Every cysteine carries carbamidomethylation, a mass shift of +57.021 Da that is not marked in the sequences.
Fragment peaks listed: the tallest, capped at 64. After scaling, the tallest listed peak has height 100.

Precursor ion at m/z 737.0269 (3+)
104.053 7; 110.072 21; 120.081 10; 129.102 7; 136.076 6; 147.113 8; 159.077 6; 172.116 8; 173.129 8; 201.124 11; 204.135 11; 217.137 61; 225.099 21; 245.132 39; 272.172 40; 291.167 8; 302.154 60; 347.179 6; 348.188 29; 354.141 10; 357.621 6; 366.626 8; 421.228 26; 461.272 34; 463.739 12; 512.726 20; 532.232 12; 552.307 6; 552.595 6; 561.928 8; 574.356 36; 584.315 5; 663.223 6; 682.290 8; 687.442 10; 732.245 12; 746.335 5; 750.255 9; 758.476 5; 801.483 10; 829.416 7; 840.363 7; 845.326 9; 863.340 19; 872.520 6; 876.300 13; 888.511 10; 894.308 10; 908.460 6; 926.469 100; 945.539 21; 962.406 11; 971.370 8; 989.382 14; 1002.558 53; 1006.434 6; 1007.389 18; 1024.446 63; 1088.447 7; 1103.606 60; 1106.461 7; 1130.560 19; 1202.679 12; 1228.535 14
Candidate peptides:
- GSPGSCCTSIVTGGSNIILGSGK: secure
PTMs: only the fixed ones | Theoretical neutral mass: 2208.0515 Da | Matched intensity: 35%
Peak annotations: 129.102: y1-H2O, 147.113: y1, 204.135: y2, 291.167: y3, 348.188: y4, 461.272: y5, 552.307: y12++, 574.356: y6, 663.223: internal PGSCCT, 687.442: y7, 801.483: y8, 876.300: b9-H2O, 888.511: y9, 894.308: b9, 945.539: y10, 989.382: b10-H2O, 1002.558: y11, 1007.389: b10, 1088.447: b11-H2O, 1103.606: y12, 1106.461: b11, 1202.679: y13

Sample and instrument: Organism(s): Homo sapiens. Sample conditions: material: stimulated saliva; extract: LysC and trypsin digest; method: nano-LC C18 reversed phase, Q Exactive HF, top12 DDA HCD. The sample was digested using trypsin. Ions fragmented via HCD.